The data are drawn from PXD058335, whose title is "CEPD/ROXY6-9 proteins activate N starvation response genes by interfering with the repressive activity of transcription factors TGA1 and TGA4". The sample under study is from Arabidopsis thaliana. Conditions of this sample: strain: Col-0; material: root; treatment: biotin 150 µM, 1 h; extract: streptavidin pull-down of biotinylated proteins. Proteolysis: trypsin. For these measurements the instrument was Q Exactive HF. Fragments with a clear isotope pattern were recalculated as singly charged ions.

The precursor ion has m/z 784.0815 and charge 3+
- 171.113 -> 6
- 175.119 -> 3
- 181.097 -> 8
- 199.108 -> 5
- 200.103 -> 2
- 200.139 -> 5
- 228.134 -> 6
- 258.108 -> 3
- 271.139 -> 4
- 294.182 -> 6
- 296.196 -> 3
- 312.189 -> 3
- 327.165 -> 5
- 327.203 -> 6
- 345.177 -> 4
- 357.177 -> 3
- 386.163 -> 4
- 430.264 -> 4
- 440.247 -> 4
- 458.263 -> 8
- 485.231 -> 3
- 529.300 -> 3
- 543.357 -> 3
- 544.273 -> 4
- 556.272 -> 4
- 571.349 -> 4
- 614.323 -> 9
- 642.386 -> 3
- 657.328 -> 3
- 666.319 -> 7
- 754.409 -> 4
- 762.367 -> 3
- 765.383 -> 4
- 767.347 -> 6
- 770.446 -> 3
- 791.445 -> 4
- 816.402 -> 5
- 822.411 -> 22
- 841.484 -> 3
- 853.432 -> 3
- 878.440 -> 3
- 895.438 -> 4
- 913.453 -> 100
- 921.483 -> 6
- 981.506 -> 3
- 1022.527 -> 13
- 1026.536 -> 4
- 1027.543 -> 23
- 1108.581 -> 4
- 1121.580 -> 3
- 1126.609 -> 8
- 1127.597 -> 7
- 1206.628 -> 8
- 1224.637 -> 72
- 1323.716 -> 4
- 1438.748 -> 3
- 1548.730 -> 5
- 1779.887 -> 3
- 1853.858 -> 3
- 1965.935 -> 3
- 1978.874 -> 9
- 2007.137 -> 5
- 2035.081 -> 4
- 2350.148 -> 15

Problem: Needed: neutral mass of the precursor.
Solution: 2349.223 Da, which is the difference m/z − 1.00728 multiplied by 3.

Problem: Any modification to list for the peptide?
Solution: Yes - oxidation on W17.

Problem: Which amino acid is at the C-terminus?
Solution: Residue: lysine (K).

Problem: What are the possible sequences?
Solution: IGSSLIAQAADVPTLPW[Oxidation]SGSHVK [fairly high]

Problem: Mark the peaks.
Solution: 913.453 -> y8 | 1224.637 -> y11 | 1027.543 -> b11 | 614.323 -> y6 | 181.097 -> PT-H2O internal | 1206.628 -> b13-NH3 | 458.263 -> b5 | 1126.609 -> b12 | 1127.597 -> y10 | 171.113 -> b2 | 199.108 -> PT internal | 816.402 -> y7 | 327.165 -> b4-H2O | 1108.581 -> b12-H2O | 571.349 -> b6 | 440.247 -> b5-H2O | 1026.536 -> y9 | 895.438 -> y8-H2O | 1323.716 -> y12 | 430.264 -> a5 | 345.177 -> b4 | 271.139 -> AQA internal | 258.108 -> AAD internal | 357.177 -> AADV internal | 770.446 -> b8 | 1779.887 -> y17 | 1438.748 -> y13 | 841.484 -> b9 | 642.386 -> b7 | 200.103 -> AQ internal

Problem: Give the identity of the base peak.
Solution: m/z 913.453, ion y8, the last 8 residues (PWSGSHVK), charge 1+.

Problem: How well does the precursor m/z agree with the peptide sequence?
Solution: A theoretical m/z of 784.0849 puts the error at -4.3 ppm.